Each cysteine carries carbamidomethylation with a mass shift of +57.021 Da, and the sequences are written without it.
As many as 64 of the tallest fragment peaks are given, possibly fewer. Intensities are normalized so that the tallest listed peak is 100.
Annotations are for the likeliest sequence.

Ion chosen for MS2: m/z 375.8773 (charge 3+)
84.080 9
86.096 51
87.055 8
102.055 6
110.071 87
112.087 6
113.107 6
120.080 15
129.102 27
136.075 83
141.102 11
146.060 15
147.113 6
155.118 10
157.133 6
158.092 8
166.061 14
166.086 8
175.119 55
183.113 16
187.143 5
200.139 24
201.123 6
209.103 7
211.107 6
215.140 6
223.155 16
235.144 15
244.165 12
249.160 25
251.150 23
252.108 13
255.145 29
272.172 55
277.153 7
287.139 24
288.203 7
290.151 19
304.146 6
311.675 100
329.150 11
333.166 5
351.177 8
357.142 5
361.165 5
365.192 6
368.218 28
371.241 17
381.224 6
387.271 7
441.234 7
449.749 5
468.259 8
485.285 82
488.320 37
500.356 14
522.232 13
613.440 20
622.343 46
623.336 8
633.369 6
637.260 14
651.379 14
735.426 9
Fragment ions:
mz,ion
175.119,y(1)
272.172,y(2)
371.241,y(3)
485.285,y(4)
622.343,y(5)
311.675,y(5)++
735.426,y(6)
368.218,y(6)++
449.749,y(7)++
158.092,y(1)-NH3
255.145,y(2)-NH3
468.259,y(4)-NH3
441.234,y(7)-NH3++
211.107,b(2)-NH3
623.336,b(5)-H2O
87.055,a(1)
200.139,a(2)
223.155,IH-CO internal
249.160,LY-CO internal
251.150,IH internal
252.108,HN internal
277.153,LY internal
351.177,HNV internal
365.192,IHN internal
86.096,imm L/I
110.071,imm H
112.087,imm R-NH3
136.075,imm Y
Suggested sequence: NLYIHNVPR 99%
Mods: none
Elemental formula: C51H80N16O13
Theoretical neutral mass: 1124.6091 Da
Share of listed intensity explained: 66%
Backbone bonds with an ion: 7 of 8
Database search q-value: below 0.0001
Taxon: Toxoplasma gondii
Stretches of unproven order: N1-L2

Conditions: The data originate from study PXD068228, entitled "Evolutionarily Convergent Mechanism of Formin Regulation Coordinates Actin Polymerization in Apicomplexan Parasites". Organism of origin: Toxoplasma gondii ME49. Sample details: strain: ME49; extract: in-gel tryptic digest. The digest was prepared with trypsin. The spectra were recorded on Orbitrap Eclipse.